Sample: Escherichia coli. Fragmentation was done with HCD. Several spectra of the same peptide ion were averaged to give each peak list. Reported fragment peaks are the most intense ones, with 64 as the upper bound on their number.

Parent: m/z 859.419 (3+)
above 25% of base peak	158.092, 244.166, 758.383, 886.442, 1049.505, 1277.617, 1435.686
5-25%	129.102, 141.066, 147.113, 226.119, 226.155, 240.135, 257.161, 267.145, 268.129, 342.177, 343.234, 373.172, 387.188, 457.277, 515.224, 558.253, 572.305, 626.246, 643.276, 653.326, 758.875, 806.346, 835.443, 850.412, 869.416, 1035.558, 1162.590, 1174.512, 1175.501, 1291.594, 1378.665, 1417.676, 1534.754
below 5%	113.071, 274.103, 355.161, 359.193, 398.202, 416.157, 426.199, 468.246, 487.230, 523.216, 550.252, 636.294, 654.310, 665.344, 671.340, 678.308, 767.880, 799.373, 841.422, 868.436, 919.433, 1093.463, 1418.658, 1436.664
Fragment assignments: 147.113 [y1] | 244.166 [y2] | 343.234 [y3] | 457.277 [y4] | 572.305 [y5] | 758.383 [y6] | 886.442 [y7] | 1049.505 [y8] | 1162.590 [y9] | 1277.617 [y10] | 1378.665 [y11] | 1435.686 [y12] | 1534.754 [y13] | 767.880 [y13^2] | 129.102 [y1-H2O] | 226.155 [y2-H2O] | 868.436 [y7-H2O] | 869.416 [y7-NH3] | 1417.676 [y12-H2O] | 1418.658 [y12-NH3] | 758.875 [y13-H2O^2] | 274.103 [int. GTD] | 342.177 [int. NAVG] | 373.172 [int. VGTD] | 387.188 [int. GTDL] | 416.157 [int. WDN] | 426.199 [int. DNVP] | 515.224 [int. WDNV]
Possible peptides: {"E(-18.01)AGYVAVGQNAVGTDLYQWDNVPK": "99%"}
Formula: C116H170N30O37
Protein match: Ferrienterobactin receptor (fepA, P05825)
Position in protein: 559-582
Taxon: Escherichia coli